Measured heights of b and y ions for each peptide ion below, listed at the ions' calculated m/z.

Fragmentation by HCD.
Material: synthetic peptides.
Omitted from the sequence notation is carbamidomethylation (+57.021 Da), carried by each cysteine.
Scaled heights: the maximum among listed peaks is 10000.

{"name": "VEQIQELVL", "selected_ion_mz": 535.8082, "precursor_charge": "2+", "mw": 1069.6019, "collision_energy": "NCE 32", "peak_list": [[132.102,7490,"y1"],[229.118,2764,"b2"],[231.170,3672,"y2"],[357.177,4944,"b3"],[470.261,4307,"b4"],[598.320,3091,"b5"],[727.362,10000,"b6"],[840.446,2491,"b7"]]}

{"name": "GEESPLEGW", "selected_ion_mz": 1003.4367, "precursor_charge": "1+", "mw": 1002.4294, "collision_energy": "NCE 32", "peak_list": [[187.071,4897,"b2"],[205.097,4019,"y1"],[262.119,1964,"y2"],[316.114,2223,"b3"],[391.161,1997,"y3"],[403.146,2045,"b4"],[500.199,1344,"b5"],[504.245,1006,"y4"],[601.298,10000,"y5"],[613.283,2061,"b6"],[688.330,1131,"y6"],[742.325,1611,"b7"],[799.347,360,"b8"]]}

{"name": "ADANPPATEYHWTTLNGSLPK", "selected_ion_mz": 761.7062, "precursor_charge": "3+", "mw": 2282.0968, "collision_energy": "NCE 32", "peak_list": [[147.113,1422,"y1"],[187.071,4817,"b2"],[244.166,10000,"y2"],[258.108,2952,"b3"],[357.250,1147,"y3"],[372.151,1871,"b4"],[444.282,270,"y4"],[469.204,446,"b5"],[501.303,541,"y5"],[584.257,411,"b11++"],[615.346,815,"y6"],[627.336,322,"y11++"],[637.294,235,"b7"],[708.867,512,"y12++"],[728.430,570,"y7"],[823.912,1010,"y14++"],[829.478,1323,"y8"],[859.431,913,"y15++"],[907.957,5303,"y16++"],[930.525,2054,"y9"],[956.484,9414,"y17++"],[1013.505,238,"y18++"],[1116.605,2108,"y10"],[1253.664,1246,"y11"],[1416.727,481,"y12"],[1814.907,262,"y16"]]}

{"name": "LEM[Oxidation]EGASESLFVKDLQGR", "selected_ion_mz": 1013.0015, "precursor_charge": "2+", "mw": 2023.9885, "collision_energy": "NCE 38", "peak_list": [[175.119,5312,"y1"],[232.140,1343,"y2"],[243.134,2588,"b2"],[473.283,10000,"y4"],[588.310,5659,"y5"],[689.870,1489,"y12++"],[716.405,5107,"y6"],[815.473,5791,"y7"],[962.542,5518,"y8"],[1075.626,2515,"y9"],[1162.658,6182,"y10"],[1291.700,2512,"y11"],[1378.733,3936,"y12"],[1449.770,1514,"y13"]]}

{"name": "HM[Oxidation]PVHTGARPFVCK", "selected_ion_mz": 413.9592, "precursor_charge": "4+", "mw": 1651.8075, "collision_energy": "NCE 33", "peak_list": [[147.113,2218,"y1"],[285.102,4146,"b2"],[307.143,3315,"y2"],[309.644,1766,"b5++"],[312.169,383,"y8+++"],[325.670,554,"y5++"],[391.538,3281,"y10+++"],[406.212,968,"y3"],[416.542,955,"b11+++"],[439.239,392,"y7++"],[449.564,531,"b12+++"],[456.912,1918,"y12+++"],[467.750,3579,"y8++"],[481.223,2842,"b4"],[502.908,666,"b13+++"],[518.274,10000,"y9++"],[586.803,3022,"y10++"],[624.309,855,"b11++"],[636.338,848,"y11++"],[650.333,1163,"y5"],[934.493,803,"y8"]]}

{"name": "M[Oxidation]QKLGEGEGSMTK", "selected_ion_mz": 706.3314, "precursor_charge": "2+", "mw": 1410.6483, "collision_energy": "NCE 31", "peak_list": [[147.113,2026,"y1"],[248.160,3386,"y2"],[276.101,4888,"b2"],[404.196,1103,"b3"],[517.280,2365,"b4"],[523.254,1235,"y5"],[568.784,2930,"y11++"],[709.319,2639,"y7"],[895.383,9375,"y9"],[1008.467,10000,"y10"],[1136.562,3865,"y11"]]}

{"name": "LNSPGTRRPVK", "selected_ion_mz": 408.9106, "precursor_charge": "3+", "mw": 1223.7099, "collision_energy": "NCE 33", "peak_list": [[147.113,1246,"y1"],[228.134,701,"b2"],[455.783,1830,"y8++"],[499.299,4924,"y9++"],[556.320,10000,"y10++"]]}

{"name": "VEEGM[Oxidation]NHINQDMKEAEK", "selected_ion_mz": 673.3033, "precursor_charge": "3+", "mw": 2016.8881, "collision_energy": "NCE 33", "peak_list": [[147.113,2137,"y1"],[229.118,10000,"b2"],[276.155,1384,"y2"],[347.193,3665,"y3"],[358.161,238,"b3"],[368.189,982,"y6++"],[476.235,2693,"y4"],[546.753,571,"y9++"],[603.295,240,"y10++"],[604.330,1708,"y5"],[671.825,1603,"y11++"],[728.846,1344,"y12++"],[735.371,3279,"y6"],[802.364,668,"y13++"],[813.320,1143,"b7"],[830.875,4768,"y14++"],[850.398,1682,"y7"],[895.396,9390,"y15++"],[926.404,283,"b8"],[959.917,5293,"y16++"],[978.456,958,"y8"],[1040.447,255,"b9"],[1092.499,4099,"y9"],[1205.583,1562,"y10"],[1342.642,320,"y11"]]}

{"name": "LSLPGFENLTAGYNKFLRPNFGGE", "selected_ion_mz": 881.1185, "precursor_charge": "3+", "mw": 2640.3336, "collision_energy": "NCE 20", "peak_list": [[148.060,62,"y1"],[201.123,1290,"b2"],[205.082,43,"y2"],[262.103,49,"y3"],[314.207,550,"b3"],[409.172,42,"y4"],[411.260,137,"b4"],[468.282,89,"b5"],[518.764,38,"y9++"],[582.812,50,"y10++"],[615.350,115,"b6"],[620.267,215,"y6"],[639.833,47,"y11++"],[721.365,42,"y12++"],[744.393,93,"b7"],[749.875,94,"y13++"],[785.394,127,"y14++"],[803.417,41,"b15++"],[835.918,339,"y15++"],[889.453,125,"y8"],[892.460,148,"y16++"],[949.481,436,"y17++"],[1011.544,61,"b18++"],[1014.003,621,"y18++"],[1036.521,161,"y9"],[1087.537,334,"y19++"],[1116.048,935,"y20++"],[1164.574,10000,"y21++"],[1221.116,445,"y22++"],[1264.632,416,"y23++"]]}

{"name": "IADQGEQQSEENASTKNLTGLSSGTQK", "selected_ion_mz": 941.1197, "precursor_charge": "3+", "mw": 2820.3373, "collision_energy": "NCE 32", "peak_list": [[147.113,1124,"y1"],[185.128,8862,"b2"],[275.171,1466,"y2"],[300.155,6050,"b3"],[376.219,1159,"y3"],[428.214,5742,"b4"],[433.241,2593,"y4"],[485.235,2571,"b5"],[520.273,4214,"y5"],[607.305,10000,"y6"],[614.278,2141,"b6"],[720.389,2717,"y7"],[777.410,7734,"y8"],[803.923,1895,"y16++"],[878.458,8701,"y9"],[932.966,3098,"y18++"],[976.482,6899,"y19++"],[991.542,3516,"y10"],[1040.511,2401,"y20++"],[1104.541,2625,"y21++"],[1105.585,8716,"y11"],[1197.573,3972,"y23++"],[1334.727,1852,"y13"],[1354.634,1295,"y26++"],[1421.759,1757,"y14"]]}

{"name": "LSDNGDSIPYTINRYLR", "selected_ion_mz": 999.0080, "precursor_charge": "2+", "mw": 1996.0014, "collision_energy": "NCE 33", "peak_list": [[175.119,3303,"y1"],[201.123,513,"b2"],[451.266,687,"y3"],[598.333,3643,"y9++"],[602.242,457,"b6"],[654.875,898,"y10++"],[689.274,440,"b7"],[698.391,10000,"y11++"],[784.415,396,"y13++"],[802.358,257,"b8"],[841.436,5981,"y14++"],[898.950,426,"y15++"],[942.466,528,"y16++"],[1195.658,2080,"y9"],[1822.897,374,"b16"]]}

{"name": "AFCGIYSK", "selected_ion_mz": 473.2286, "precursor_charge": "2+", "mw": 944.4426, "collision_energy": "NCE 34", "peak_list": [[147.113,2201,"y1"],[219.113,2500,"b2"],[234.145,5371,"y2"],[364.176,923,"y6++"],[379.143,576,"b3"],[397.208,8394,"y3"],[436.165,98,"b4"],[437.710,325,"y7++"],[510.292,1168,"y4"],[567.314,6455,"y5"],[727.344,10000,"y6"],[874.413,724,"y7"]]}

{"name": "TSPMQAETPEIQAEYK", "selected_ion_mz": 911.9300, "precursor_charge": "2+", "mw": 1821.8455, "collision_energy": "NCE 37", "peak_list": [[147.113,2172,"y1"],[189.087,658,"b2"],[286.140,637,"b3"],[310.176,5806,"y2"],[417.180,419,"b4"],[489.251,514,"y8++"],[510.256,4761,"y4"],[545.239,400,"b5"],[616.276,318,"b6"],[638.314,4126,"y5"],[751.398,3513,"y6"],[769.364,1543,"y13++"],[880.441,964,"y7"],[977.494,10000,"y8"],[1078.542,3247,"y9"],[1207.584,2479,"y10"],[1278.621,2888,"y11"],[1406.680,577,"y12"],[1537.720,586,"y13"]]}